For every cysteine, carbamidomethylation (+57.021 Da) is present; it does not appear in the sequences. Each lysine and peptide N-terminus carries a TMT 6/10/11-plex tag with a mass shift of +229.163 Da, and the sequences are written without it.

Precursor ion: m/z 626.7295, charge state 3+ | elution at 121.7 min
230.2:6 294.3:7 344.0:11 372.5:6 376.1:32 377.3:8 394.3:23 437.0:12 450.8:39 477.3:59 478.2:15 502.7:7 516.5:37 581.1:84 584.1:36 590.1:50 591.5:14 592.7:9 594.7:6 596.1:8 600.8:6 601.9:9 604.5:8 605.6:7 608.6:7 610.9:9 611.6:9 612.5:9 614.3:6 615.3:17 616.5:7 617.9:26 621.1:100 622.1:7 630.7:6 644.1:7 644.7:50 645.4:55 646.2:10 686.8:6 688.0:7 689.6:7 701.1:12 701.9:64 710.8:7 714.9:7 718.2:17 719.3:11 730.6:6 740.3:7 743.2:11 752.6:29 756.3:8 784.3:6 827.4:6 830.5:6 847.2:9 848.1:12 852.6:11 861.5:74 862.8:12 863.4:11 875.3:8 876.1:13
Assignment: KVTLMEQLTK
How sure: 99%
Molecular formula: C76[13C]12H155N16[15N]3O22S; Error: +2.0 ppm; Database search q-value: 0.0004; Neutral mass: 1877.167 Da; Order not shown by the fragments: V2-T3
Matched peaks: 294.3: b1++ | 376.1: y1 | 377.3: y1 iso1 | 394.3: b3++ | 450.8: b4++ | 477.3: y2 | 478.2: y2 iso1 | 516.5: b5++ | 581.1: b6++ | 590.1: y3 | 644.7: b7++ | 701.9: b8++ | 718.2: y4 | 847.2: y5

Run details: The study covers Homo sapiens and Mus musculus. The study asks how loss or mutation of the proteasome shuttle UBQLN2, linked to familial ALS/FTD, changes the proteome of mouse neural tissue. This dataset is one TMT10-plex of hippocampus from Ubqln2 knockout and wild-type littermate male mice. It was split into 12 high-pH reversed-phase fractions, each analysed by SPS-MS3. Sample details: material: hippocampus; tmt channels: Ubqln2 knockout and wild type littermates mixed; method: TMT10-plex SPS-MS3, Orbitrap Fusion; fraction: 10. Cleavage enzyme: trypsin. Precursors were fragmented using CID. The fragment scans are low resolution (about ±0.5 m/z).